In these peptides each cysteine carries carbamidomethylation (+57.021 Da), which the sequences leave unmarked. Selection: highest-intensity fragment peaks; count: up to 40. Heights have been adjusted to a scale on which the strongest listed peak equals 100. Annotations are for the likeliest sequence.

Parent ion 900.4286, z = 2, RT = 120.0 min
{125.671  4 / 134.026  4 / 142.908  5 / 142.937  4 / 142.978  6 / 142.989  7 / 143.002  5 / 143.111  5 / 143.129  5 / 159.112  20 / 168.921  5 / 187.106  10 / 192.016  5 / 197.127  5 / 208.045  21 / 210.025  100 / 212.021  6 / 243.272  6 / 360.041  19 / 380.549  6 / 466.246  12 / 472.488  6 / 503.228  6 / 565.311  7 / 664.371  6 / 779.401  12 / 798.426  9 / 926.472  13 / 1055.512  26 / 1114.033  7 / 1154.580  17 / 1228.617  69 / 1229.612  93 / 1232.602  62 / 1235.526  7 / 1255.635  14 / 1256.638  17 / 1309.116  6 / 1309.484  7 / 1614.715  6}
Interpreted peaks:
mz,ion
159.112,a2
187.106,b2
466.246,y4
565.311,y5
664.371,y6
779.401,y7
926.472,y8
1055.512,y9
1154.580,y10
1235.526,b12
1255.635,y11
1256.638,y11 isotope
Match: SVGDGETVEFDVVEGEK(+4.03) (prob. 99%)
Modified residues: a SILAC label on K17; Elemental formula: C76H114[2H]4N18O32; Monoisotopic mass: 1798.8411 Da; Error: +0.9 ppm; Explained intensity: 25%; Backbone bonds with an ion: 9 of 16; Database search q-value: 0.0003; Measured neutral mass: 1798.843 Da

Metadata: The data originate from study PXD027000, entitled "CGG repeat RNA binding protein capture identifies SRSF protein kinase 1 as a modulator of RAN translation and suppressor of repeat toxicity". Sample from Homo sapiens. Sample conditions: strain: HEK293T; material: cells; extract: FLAG pull-down of PP7-tagged RNA. Peptides were produced with trypsin as the protease. Instrument: Orbitrap Fusion (fragmentation by HCD).